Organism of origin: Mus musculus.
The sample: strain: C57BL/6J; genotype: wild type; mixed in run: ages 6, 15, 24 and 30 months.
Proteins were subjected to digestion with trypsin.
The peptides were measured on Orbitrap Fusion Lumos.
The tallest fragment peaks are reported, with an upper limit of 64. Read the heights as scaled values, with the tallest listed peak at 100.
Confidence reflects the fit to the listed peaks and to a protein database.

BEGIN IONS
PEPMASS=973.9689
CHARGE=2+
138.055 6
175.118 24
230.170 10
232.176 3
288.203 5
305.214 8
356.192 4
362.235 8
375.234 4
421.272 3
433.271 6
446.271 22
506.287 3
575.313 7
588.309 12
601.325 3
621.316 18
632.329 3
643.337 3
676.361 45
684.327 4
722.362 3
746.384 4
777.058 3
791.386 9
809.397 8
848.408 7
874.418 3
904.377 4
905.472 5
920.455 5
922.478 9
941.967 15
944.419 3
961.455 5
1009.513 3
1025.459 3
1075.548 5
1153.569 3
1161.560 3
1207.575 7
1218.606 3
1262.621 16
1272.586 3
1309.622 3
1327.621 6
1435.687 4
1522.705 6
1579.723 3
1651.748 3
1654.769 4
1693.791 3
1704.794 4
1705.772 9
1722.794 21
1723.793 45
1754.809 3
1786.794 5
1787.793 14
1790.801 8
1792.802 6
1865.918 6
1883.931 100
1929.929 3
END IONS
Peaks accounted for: 175.118: y1; 288.203: y2; 305.214: tag ion; 362.235: b1; 375.234: y3; 421.272: a2; 446.271: y4; 506.287: b3; 575.313: y5; 621.316: b4; 676.361: y6; 722.362: b5; 791.386: y7; 809.397: b6; 922.478: b7; 941.967: precursor-CH4SO++; 961.455: y9-CH4SO; 1009.513: b8; 1025.459: y9; 1207.575: b10-CH4SO; 1262.621: y12-CH4SO; 1754.809: b15-H2O
Sequence: [+304.2071]-GSGDTSISM[+15.9949]DTEASIR 99%
Elemental formula: C71[13C]7H132N20[15N]2O33S
Monoisotopic mass: 1945.9223 Da
Precursor error: +0.5 ppm
Explained intensity: 39%
Bonds covered: 14 of 15
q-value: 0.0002
Species: Mus musculus
Measured neutral mass: 1945.923 Da
Order not fixed by the main ion series: S2-G3